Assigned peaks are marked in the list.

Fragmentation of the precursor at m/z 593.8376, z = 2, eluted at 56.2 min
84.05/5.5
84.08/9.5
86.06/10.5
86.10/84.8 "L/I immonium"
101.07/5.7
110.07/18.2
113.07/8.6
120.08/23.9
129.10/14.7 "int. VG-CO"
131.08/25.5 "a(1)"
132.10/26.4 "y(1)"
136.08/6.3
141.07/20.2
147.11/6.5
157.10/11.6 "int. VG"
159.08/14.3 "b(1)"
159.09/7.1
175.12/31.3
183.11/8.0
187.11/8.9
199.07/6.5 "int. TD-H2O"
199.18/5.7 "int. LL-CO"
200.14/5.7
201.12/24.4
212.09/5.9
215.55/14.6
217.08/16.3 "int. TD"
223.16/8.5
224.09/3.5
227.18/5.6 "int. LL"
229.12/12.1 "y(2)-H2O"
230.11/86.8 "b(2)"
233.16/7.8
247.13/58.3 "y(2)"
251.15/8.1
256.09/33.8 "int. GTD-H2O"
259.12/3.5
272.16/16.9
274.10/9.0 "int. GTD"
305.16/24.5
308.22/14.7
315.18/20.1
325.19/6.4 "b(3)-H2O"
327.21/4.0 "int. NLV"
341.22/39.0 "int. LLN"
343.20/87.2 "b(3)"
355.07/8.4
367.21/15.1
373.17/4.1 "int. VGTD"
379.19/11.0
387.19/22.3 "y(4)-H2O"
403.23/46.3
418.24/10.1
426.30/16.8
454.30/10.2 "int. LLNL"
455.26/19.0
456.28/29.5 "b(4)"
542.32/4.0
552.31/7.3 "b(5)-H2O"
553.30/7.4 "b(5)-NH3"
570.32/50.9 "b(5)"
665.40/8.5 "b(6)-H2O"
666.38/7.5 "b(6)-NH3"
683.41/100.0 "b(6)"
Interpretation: [Carbamidomethyl]-TALLNLVGTDL, very likely
PTMs: carbamidomethylation on the N-terminus; Intensity explained: 63%; Bonds covered: 8 of 10; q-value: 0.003; Precursor neutral mass: 1185.661 Da; Residues whose order the peaks leave open: V7-T9

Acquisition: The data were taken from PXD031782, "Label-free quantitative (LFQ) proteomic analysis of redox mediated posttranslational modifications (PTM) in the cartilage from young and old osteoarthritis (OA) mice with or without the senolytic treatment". Sample origin: Mus musculus. Conditions of this sample: strain: C57BL/6; material: knee joint cartilage; health: osteoarthritis (anterior cruciate ligament transection). Digestion protease: trypsin. Measured on Q Exactive HF.